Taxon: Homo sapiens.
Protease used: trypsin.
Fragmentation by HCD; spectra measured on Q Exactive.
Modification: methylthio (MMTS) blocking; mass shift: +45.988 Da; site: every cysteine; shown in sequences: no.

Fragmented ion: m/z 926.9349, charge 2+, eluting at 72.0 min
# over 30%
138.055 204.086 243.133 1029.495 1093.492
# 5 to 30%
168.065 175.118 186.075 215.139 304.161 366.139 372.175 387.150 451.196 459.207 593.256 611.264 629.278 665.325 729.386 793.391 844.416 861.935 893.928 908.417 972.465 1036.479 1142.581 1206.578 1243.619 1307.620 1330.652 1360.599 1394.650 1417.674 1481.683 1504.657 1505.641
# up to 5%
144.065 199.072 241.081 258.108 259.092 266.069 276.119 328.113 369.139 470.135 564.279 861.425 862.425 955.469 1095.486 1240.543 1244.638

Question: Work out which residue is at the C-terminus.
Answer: Arginine [R].

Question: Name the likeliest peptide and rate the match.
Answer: LEESSTIGQDQTLM(+15.99)ER (confidence 0.99)

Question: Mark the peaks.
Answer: 175.118 y(1), 304.161 y(2), 451.196 y(3), 564.279 y(4), 665.325 y(5), 793.391 y(6), 908.417 y(7), 1036.479 y(8), 1093.492 y(9), 1206.578 y(10), 1307.620 y(11), 1394.650 y(12), 1481.683 y(13), 243.133 b(2), 372.175 b(3), 459.207 b(4), 729.386 y(6)-CH4SO, 844.416 y(7)-CH4SO, 972.465 y(8)-CH4SO, 1029.495 y(9)-CH4SO, 1142.581 y(10)-CH4SO, 1243.619 y(11)-CH4SO, 1330.652 y(12)-CH4SO, 629.278 b(6)-H2O, 215.139 a(2), 241.081 internal EE-H2O, 258.108 internal SST-H2O, 259.092 internal EE, 276.119 internal SST

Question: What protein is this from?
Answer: SRSF protein kinase 1 (SRPK1, Q96SB4), residues 330 to 345.

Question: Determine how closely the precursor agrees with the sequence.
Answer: The calculated m/z comes out at 926.9333, for an error of +1.7 ppm.